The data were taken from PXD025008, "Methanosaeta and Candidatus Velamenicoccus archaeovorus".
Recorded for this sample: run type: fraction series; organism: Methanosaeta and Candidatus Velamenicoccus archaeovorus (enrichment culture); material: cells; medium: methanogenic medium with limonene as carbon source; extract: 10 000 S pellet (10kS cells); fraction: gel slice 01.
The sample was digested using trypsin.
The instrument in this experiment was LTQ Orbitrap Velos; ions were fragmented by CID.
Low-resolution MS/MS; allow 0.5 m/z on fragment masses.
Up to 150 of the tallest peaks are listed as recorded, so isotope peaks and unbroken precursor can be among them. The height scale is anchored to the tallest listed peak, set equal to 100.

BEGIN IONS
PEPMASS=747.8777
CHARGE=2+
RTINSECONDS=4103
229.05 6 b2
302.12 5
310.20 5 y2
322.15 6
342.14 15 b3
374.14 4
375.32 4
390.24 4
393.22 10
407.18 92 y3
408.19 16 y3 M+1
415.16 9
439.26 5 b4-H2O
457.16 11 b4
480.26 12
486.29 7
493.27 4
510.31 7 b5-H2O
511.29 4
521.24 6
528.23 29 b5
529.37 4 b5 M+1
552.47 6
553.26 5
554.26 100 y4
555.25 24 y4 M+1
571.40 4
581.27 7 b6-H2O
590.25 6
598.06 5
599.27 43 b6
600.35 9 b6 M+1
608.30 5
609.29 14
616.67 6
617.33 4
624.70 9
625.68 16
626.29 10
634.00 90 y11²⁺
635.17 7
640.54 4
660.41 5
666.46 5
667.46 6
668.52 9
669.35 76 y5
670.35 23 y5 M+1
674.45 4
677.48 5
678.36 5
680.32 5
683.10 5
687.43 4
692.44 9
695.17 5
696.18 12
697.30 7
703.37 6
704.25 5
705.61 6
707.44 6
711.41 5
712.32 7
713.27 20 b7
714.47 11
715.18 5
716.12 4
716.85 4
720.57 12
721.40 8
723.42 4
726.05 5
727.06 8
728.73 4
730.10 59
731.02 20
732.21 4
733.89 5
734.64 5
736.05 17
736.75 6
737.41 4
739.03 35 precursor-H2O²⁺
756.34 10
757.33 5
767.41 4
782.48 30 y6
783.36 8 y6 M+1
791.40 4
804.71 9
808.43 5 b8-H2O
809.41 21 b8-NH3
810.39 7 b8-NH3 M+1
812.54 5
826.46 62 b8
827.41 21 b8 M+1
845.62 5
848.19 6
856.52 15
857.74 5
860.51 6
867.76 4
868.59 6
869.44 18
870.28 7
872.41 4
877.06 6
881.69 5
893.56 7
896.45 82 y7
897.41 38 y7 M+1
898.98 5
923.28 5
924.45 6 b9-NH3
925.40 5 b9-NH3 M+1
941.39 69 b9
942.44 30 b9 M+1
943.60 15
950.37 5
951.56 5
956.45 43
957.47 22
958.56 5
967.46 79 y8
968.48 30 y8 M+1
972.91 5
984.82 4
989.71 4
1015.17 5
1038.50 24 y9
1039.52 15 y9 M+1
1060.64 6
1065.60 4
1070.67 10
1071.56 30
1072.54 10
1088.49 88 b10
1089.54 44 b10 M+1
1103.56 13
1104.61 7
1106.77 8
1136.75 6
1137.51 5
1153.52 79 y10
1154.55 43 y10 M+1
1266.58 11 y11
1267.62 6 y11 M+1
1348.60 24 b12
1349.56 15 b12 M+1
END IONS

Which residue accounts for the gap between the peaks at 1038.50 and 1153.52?
That is a gap of 115.02, so it matches aspartate (D) (residue mass 115.03).

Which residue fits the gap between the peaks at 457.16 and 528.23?
The spacing comes out at 71.07. That corresponds to alanine (A), residue mass 71.04.

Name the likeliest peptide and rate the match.
DLIDAANIDFPYK
Probability: 99%